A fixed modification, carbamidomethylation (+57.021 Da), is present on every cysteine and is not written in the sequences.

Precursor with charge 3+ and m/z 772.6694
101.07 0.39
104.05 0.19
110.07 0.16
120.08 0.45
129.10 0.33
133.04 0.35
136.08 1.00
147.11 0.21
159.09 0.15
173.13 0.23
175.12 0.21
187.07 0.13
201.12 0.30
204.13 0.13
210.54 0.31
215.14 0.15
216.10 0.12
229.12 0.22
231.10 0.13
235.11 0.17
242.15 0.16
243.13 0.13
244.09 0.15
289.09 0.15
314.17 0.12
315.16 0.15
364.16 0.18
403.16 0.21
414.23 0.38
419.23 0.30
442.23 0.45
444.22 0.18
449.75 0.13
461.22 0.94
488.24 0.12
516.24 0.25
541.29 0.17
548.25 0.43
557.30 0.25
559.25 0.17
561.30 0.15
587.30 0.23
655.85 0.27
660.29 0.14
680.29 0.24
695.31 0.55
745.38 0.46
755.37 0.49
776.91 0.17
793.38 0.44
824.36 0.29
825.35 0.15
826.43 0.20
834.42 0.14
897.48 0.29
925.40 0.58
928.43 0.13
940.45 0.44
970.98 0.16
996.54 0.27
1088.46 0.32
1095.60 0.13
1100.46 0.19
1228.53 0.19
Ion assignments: {"147.11": "y1 +K", "204.13": "y2 +G", "364.16": "y3 +C", "461.22": "y4 +P", "548.25": "y5 +S", "695.31": "y6 +F", "824.36": "y7 +E", "925.40": "y8 +T", "1088.46": "y9 +Y", "187.07": "b2 +AD", "680.29": "b7", "793.38": "b8 +L", "940.45": "b9 +F", "1100.46": "b10 +C", "1228.53": "b11 +Q", "129.10": "y1-H2O", "201.12": "int(DL-CO)", "215.14": "int(EL-CO)", "229.12": "int(DL)", "231.10": "int(TE)", "235.11": "int(FS)", "243.13": "int(EL)", "289.09": "int(CQ)", "101.07": "imm. Q", "110.07": "imm. H", "120.08": "imm. F", "133.04": "imm. C(cam)", "136.08": "imm. Y"}
Proposed sequence: ADLGGHELFCQYTEFSPCGK (prob. 0.99)
Modifications: only the fixed ones | Theoretical neutral mass: 2314.9987 Da | Precursor error: -5.3 ppm | Share of listed intensity explained: 54% | Precursor neutral mass: 2314.986 Da | Termini: one end was not made by the enzyme | Order taken from the database: A1-D2, L3-E7

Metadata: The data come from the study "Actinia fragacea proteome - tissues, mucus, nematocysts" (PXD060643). The sample comes from Actinia fragacea. Cleaved with trypsin. Setup: Q Exactive HF, HCD.